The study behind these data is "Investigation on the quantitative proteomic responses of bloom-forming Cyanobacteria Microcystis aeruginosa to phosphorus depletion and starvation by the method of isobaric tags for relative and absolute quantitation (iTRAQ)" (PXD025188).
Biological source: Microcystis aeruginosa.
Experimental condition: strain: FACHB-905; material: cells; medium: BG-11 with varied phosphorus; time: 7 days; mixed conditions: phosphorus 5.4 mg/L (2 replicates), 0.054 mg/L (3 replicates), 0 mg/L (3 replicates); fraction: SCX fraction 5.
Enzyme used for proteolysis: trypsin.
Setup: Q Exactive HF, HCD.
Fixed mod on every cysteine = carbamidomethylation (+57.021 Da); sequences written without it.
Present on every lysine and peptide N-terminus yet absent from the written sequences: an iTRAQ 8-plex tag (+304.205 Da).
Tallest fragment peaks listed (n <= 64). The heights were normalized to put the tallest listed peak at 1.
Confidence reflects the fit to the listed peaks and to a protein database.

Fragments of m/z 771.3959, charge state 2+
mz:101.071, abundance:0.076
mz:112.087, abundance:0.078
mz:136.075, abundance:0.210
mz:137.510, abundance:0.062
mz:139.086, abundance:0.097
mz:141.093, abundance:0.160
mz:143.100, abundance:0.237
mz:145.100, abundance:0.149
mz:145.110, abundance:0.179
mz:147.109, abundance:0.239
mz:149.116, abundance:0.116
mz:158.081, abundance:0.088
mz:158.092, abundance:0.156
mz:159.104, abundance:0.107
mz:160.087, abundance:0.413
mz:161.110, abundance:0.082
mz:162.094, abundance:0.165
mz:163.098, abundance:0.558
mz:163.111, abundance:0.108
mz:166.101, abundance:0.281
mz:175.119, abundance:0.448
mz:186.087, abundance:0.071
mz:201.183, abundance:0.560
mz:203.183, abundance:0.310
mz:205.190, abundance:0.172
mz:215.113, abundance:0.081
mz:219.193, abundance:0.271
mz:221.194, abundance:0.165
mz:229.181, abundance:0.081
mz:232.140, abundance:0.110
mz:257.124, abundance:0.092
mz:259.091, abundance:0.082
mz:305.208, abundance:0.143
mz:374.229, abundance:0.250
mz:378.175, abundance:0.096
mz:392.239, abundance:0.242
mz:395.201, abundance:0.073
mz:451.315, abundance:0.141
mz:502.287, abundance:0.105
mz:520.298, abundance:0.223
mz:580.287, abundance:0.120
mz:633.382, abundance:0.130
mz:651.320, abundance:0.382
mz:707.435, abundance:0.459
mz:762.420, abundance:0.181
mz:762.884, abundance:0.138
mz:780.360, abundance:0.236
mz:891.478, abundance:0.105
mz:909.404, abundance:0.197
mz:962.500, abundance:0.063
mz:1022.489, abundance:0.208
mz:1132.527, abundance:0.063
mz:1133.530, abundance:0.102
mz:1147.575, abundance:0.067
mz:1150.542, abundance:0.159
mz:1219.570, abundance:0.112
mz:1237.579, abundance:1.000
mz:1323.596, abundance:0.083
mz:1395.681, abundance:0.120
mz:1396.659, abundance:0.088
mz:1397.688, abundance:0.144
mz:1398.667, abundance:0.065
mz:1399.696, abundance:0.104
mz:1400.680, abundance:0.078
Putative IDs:
  SQLEEAGQYGR [almost certain]
Calculated mass: 1540.7788 Da; Error: -1.0 ppm; Intensity explained: 35%; Bonds covered: 9 of 10; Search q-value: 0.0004; Organism: Microcystis aeruginosa; Order not shown by the fragments: G7-Q8
Labelled peaks:
175.119: y1
232.140: y2
395.201: y3
580.287: y5
651.320: y6
780.360: y7
909.404: y8
1022.489: y9
1150.542: y10
392.239: b1
520.298: b2
633.382: b3
762.420: b4
891.478: b5
962.500: b6
1147.575: b8
158.092: y1-17
215.113: y2-17
378.175: y3-17
1132.527: y10-18
1133.530: y10-17
502.287: b2-18
762.884: prec-17^2
257.124: internal AGQ
101.071: immonium Q
112.087: immonium R-17
136.075: immonium Y